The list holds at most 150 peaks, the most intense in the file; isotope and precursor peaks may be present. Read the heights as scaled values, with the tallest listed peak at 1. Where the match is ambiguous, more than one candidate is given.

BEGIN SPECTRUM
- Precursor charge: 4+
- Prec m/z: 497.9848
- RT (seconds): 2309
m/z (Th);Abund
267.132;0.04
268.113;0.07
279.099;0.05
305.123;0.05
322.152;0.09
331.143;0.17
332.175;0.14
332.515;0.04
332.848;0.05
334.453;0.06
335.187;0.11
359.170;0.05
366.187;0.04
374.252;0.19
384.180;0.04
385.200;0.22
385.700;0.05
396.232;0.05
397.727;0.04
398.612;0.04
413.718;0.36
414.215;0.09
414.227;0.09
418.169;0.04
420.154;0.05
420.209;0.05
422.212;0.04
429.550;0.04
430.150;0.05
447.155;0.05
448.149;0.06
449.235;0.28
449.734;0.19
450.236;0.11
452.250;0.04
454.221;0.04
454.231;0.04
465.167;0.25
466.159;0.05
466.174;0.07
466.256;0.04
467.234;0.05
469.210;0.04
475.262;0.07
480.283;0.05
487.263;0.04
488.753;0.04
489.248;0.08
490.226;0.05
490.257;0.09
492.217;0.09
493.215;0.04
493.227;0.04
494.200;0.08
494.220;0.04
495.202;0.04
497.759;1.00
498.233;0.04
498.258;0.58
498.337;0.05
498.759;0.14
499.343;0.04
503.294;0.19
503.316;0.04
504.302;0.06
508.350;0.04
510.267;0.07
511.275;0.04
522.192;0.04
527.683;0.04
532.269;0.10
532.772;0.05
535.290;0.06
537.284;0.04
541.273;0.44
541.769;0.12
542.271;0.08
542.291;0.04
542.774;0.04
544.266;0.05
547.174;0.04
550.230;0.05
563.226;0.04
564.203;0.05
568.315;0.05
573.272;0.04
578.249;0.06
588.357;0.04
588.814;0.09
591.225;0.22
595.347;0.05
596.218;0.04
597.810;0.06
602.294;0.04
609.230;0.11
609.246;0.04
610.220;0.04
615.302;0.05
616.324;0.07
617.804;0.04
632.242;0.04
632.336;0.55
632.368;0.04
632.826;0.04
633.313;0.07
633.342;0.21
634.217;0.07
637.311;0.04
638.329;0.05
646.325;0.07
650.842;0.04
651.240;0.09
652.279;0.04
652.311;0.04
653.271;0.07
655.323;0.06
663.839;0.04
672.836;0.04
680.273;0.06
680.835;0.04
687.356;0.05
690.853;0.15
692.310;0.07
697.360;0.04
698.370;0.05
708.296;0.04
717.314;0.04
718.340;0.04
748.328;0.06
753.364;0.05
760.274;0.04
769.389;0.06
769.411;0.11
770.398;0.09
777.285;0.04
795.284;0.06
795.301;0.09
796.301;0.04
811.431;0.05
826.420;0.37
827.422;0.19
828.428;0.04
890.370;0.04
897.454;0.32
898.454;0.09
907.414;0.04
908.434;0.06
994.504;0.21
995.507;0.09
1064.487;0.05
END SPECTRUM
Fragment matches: 374.25 -> y3; 503.29 -> y4; 632.34 -> y5; 769.39 -> y6; 385.20 -> y6^2; 826.42 -> y7; 413.72 -> y7^2; 897.45 -> y8; 449.24 -> y8^2; 994.50 -> y9; 332.18 -> y9^3; 541.27 -> y10^2; 597.81 -> y11^2; 655.32 -> y12^2; 690.85 -> y13^2; 331.14 -> b3; 494.20 -> b4; 609.23 -> b5; 680.27 -> b6; 795.30 -> b7; 615.30 -> y5-NH3; 488.75 -> y9-H2O^2; 489.25 -> y9-NH3^2; 532.27 -> y10-H2O^2; 588.81 -> y11-H2O^2; 646.33 -> y12-H2O^2; 591.23 -> b5-H2O; 777.29 -> b7-H2O; 890.37 -> b8-H2O; 279.10 -> internal YD; 492.22 -> internal PAGHE; 385.70 -> y6^2 13C; 414.22 -> y7^2 13C; 449.73 -> y8^2 13C; 450.24 -> y8^2 13C2; 495.20 -> b4 13C; 532.77 -> y10-H2O^2 13C; 796.30 -> b7 13C; 827.42 -> y7 13C; 828.43 -> y7 13C2; 898.45 -> y8 13C; 995.51 -> y9 13C
Possible peptides:
* SGWYDADLSPAGHEEAKR: high, 99%
Chemical formula: C86H125N25O30 | Monoisotopic mass: 1987.9024 Da | Error: +3.9 ppm | Matched intensity: 44% | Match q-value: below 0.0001 | Taxon: Homo sapiens | Neutral mass: 1987.910 Da | Termini: one end was not made by the enzyme

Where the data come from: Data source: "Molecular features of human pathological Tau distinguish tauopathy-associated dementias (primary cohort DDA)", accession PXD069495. The sample was prepared from Homo sapiens. Sample details: material: cerebral cortex; clinical group: chronic traumatic encephalopathy; extract: sarkosyl-insoluble fraction. Digestion protease: trypsin. Source instrument: timsTOF Pro.